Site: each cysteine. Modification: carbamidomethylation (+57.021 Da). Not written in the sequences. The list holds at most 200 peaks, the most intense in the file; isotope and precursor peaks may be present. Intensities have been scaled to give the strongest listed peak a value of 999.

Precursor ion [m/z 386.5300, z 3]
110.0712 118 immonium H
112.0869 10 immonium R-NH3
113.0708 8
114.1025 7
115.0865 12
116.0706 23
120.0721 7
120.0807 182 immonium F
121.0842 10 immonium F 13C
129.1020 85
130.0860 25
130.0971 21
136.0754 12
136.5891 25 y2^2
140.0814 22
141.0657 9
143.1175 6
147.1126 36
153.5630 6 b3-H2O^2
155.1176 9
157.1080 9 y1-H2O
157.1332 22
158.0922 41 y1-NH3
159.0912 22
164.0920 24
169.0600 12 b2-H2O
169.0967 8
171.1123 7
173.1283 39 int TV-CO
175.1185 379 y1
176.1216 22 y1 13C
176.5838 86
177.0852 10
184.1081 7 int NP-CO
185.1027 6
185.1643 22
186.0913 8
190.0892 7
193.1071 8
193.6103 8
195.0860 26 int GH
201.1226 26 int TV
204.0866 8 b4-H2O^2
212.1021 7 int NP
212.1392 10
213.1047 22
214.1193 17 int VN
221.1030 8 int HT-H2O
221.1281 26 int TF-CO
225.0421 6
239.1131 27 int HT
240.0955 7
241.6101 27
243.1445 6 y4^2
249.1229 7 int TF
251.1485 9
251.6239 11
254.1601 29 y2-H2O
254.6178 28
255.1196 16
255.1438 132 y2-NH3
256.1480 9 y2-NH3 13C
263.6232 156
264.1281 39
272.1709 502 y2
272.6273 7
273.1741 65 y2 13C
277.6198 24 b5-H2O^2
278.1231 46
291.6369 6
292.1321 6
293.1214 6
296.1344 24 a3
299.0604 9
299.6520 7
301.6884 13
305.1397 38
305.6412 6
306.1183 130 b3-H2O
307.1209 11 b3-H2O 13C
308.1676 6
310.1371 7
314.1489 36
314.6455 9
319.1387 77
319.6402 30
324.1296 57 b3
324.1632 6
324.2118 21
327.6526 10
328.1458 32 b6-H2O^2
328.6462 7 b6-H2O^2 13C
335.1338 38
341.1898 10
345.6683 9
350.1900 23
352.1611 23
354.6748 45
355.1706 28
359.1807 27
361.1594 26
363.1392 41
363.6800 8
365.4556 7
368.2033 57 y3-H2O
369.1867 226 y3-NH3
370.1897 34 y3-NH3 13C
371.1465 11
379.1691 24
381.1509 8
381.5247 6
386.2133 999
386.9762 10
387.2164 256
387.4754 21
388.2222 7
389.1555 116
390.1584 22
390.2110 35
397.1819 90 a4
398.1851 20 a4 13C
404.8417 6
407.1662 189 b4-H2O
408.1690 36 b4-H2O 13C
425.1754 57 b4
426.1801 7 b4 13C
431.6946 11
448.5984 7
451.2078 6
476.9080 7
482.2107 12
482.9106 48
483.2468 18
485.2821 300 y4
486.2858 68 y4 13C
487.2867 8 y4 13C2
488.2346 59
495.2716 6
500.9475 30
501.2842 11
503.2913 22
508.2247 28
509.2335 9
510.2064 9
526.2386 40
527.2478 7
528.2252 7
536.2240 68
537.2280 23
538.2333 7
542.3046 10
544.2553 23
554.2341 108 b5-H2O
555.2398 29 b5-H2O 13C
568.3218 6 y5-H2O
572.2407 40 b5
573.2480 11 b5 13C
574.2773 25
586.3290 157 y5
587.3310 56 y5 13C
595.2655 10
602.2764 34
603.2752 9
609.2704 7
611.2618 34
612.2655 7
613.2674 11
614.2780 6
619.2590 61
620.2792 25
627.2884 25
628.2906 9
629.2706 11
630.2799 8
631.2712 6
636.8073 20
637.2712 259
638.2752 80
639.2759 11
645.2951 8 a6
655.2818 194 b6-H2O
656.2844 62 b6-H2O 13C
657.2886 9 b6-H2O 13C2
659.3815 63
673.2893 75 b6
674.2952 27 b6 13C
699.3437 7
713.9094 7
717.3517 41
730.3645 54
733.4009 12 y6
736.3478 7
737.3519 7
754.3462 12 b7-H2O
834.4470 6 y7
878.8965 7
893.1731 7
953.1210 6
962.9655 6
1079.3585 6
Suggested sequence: (ac)-SGHTFTVNPR
Reliability: high
Alternative assignments: none
Mods: acetylation on the N-terminus
Mass error: +4.9 ppm
Protein match: Phostensin (PPP1R18, Q6NYC8)
Position in protein: 468-477
Precursor neutral mass: 1156.568 Da

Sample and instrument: The sample was obtained from Homo sapiens. For digestion, trypsin was used. Precursors were fragmented using HCD.